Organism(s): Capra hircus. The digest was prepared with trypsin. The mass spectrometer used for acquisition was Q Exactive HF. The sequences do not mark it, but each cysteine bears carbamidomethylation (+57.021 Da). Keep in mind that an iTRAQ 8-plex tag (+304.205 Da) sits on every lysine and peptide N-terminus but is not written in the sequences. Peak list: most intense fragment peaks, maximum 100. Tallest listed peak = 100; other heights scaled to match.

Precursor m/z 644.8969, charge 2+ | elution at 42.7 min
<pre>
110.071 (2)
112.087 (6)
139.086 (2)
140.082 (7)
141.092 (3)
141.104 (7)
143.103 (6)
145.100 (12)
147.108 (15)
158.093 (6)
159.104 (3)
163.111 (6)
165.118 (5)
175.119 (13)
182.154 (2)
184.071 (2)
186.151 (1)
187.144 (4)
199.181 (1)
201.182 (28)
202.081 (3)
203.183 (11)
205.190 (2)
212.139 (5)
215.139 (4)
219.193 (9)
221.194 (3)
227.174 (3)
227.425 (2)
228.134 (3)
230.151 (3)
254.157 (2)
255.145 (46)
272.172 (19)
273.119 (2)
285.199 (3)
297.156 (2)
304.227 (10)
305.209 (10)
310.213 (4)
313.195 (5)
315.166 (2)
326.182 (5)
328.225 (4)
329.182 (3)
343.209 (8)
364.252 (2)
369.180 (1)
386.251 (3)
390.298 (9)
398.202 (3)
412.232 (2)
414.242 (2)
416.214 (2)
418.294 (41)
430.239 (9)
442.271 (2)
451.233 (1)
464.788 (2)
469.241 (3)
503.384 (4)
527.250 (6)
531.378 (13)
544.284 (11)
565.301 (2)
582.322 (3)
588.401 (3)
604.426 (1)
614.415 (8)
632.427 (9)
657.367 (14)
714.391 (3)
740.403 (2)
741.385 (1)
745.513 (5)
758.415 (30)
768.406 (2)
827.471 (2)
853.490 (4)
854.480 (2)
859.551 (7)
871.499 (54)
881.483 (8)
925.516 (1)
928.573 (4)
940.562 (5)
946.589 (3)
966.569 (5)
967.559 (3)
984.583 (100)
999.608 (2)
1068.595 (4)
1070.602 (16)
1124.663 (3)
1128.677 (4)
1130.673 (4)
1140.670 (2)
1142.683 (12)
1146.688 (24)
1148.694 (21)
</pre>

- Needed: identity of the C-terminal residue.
  Arginine, symbol R.

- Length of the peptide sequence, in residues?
  Its length is 9 residues.

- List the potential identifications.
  {"LLTLNSAPR": 0.99}

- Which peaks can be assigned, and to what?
  112.087  R-NH3 immonium
158.093  y1-NH3
175.119  y1
184.071  NS-H2O internal
187.144  LT-CO internal
202.081  NS internal
215.139  LT internal
228.134  LN internal
255.145  y2-NH3
272.172  y2
273.119  NSA internal
297.156  LNS-H2O internal
310.213  LTL-H2O internal
315.166  LNS internal
326.182  y3-NH3
328.225  LTL internal
329.182  TLN internal
343.209  y3
390.298  a1
412.232  y4-H2O
416.214  TLNS internal
418.294  b1
430.239  y4
503.384  a2
531.378  b2
544.284  y5
614.415  b3-H2O
632.427  b3
657.367  y6
740.403  y7-H2O
741.385  y7-NH3
745.513  b4
758.415  y7
853.490  y8-H2O
854.480  y8-NH3
859.551  b5
871.499  y8
928.573  b6-H2O
946.589  b6
999.608  b7-H2O

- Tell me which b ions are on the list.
  b1, b2, b3, b4, b5 and b6.